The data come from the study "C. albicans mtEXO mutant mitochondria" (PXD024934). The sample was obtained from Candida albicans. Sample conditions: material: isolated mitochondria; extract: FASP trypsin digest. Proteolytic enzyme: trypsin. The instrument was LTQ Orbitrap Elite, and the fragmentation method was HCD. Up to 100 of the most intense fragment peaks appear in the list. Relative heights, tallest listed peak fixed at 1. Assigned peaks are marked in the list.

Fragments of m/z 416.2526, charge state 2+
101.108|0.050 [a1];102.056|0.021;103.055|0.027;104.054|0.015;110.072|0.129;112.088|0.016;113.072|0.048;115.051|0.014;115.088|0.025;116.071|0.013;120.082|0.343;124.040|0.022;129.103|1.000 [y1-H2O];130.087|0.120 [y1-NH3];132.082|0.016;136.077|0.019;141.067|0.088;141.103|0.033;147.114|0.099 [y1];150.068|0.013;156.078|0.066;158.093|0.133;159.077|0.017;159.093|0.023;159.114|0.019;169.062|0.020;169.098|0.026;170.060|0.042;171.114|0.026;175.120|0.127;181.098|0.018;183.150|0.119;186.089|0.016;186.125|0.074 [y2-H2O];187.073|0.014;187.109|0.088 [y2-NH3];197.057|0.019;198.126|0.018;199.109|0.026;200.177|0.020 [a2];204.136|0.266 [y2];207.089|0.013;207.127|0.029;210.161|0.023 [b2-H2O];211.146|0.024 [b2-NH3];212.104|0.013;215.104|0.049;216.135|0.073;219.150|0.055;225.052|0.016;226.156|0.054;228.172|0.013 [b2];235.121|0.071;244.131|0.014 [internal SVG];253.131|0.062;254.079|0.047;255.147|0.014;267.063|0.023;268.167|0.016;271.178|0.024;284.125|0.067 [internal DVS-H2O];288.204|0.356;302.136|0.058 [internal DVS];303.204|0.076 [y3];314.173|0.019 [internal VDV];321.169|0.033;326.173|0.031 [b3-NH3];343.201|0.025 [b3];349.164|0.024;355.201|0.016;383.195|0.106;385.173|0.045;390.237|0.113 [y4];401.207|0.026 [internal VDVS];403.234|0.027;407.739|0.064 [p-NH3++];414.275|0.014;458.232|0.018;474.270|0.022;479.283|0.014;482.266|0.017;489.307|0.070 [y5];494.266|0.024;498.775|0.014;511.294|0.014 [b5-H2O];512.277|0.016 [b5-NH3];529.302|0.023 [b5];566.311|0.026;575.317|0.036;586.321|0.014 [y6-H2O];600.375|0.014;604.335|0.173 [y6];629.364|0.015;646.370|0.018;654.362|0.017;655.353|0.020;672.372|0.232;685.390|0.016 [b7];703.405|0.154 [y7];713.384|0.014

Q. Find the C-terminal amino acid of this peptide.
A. It is lysine (K).

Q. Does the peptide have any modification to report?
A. None to report.

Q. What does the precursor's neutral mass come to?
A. Result 830.491 Da; calc: (m/z − 1.00728) × 2.

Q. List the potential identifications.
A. KVDVSVGK
P(correct): 99%

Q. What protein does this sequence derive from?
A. Multiprotein-bridging factor 1 (MBF1, Q5A940), residues 77 to 84.

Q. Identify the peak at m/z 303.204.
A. The annotation at m/z 303.204 is y3, which stands for the last 3 residues (VGK), charge 1+.

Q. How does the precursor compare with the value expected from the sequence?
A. Calculated m/z: 416.2504; error: +5.4 ppm.

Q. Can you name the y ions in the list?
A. y1, y2, y3, y4, y5, y6 and y7.